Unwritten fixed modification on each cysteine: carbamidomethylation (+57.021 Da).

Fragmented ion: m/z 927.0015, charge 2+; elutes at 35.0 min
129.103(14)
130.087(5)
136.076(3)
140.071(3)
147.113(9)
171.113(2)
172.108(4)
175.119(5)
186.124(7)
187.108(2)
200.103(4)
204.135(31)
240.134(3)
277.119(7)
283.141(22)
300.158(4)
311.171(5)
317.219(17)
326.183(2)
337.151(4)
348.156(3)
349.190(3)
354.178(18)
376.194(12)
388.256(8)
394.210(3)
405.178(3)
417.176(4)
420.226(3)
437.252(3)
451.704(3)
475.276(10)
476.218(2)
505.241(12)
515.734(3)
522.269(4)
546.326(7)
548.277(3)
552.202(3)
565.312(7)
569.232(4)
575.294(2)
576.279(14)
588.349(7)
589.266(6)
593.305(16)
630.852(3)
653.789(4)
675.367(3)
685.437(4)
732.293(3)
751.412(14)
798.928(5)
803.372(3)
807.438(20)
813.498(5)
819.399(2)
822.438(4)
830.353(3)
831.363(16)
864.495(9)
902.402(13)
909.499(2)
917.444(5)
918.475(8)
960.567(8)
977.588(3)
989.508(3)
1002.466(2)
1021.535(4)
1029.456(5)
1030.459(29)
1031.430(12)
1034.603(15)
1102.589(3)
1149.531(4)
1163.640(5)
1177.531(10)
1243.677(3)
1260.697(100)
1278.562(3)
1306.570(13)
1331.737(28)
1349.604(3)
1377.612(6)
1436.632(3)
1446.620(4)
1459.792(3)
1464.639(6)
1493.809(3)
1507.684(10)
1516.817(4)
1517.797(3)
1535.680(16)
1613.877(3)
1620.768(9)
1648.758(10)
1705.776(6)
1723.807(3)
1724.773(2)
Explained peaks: {"y11": 1260.697, "y12": 1331.737, "int(PGQ)": 283.141, "y15++": 807.438, "int(PGQA)": 354.178, "b6": 593.305, "y9": 1034.603, "y6": 751.412, "b6-NH3": 576.279, "y3": 376.194, "b5-NH3": 505.241, "y7": 864.495, "a6": 565.312, "y5": 588.349, "y15-NH3++": 798.928, "y1": 175.119, "y10": 1163.640, "int(EGL)": 300.158, "y14": 1516.817, "int(QA)": 200.103, "b5": 522.269, "int(QA-CO)": 172.108, "b2": 240.134, "y11++": 630.852, "b11": 1102.589, "y11-NH3": 1243.677, "y8": 977.588, "immonium Y": 136.076, "b10": 989.508, "y15": 1613.877, "b4": 394.210, "y13": 1459.792, "int(GL)": 171.113, "b6-H2O": 575.294, "b8": 819.399, "int(VS)": 187.108}
Likeliest peptide: [Gln->pyro-Glu]-QKPGQAPEGLIYLVSNR
Match confidence: almost certain
Also possible: n/a
Mods: cyclisation to pyroglutamate on the N-terminus | Theoretical neutral mass: 1851.9843 Da | Error: +2.2 ppm | Bonds covered: 13 of 16 | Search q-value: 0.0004 | Neutral mass: 1851.988 Da | Residues whose order the peaks leave open: Q1-K2, L13-V14, S15-N16

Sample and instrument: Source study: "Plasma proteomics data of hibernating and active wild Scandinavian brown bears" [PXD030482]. Sampled organism(s): Ursus arctos arctos. Sample details: material: blood plasma (EDTA); extract: 50K MWCO filter permeate. The peptides come from proteins digested with trypsin. Recorded with HCD fragmentation (instrument: Q Exactive HF).